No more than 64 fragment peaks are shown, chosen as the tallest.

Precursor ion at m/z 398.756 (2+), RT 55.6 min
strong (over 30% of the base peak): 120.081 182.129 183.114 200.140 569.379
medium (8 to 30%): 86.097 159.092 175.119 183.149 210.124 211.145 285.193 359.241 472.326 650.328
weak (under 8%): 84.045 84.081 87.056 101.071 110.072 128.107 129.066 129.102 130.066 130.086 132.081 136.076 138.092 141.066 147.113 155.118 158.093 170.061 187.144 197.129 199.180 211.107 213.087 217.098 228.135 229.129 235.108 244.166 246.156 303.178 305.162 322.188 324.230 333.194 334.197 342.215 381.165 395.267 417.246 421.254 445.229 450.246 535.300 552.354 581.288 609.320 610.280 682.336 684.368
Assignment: QVPILAR
Confidence: confident
Mods: none | Calculated mass: 795.4967 Da | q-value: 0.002 | Source protein: UBC core domain-containing protein (101743376, A0A8R1WNF7) | Species: Bombyx mori | Measured neutral mass: 795.497 Da | Residues the ladder does not order: Q1-V2
Ions assigned: 84.045 Q-NH3 immonium, 86.097 L/I immonium, 101.071 a1, 158.093 y1-NH3, 175.119 y1, 183.149 int. PI-CO, 197.129 int. VP, 200.140 a2, 210.124 b2-H2O, 211.107 b2-NH3, 211.145 int. PI, 228.135 b2, 229.129 y2-NH3, 246.156 y2, 285.193 y5(2+), 324.230 int. PIL, 342.215 y3-NH3, 359.241 y3, 395.267 int. PILA, 472.326 y4, 552.354 y5-NH3, 569.379 y5

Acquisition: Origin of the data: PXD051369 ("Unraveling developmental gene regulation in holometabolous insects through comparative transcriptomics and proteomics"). Source organism: Bombyx mori. Experimental condition: material: whole animal; time: pupa, day 3 post-pupation; stage: pupa. The proteins were cleaved with trypsin. MS/MS on Orbitrap Exploris 480, fragmentation by HCD.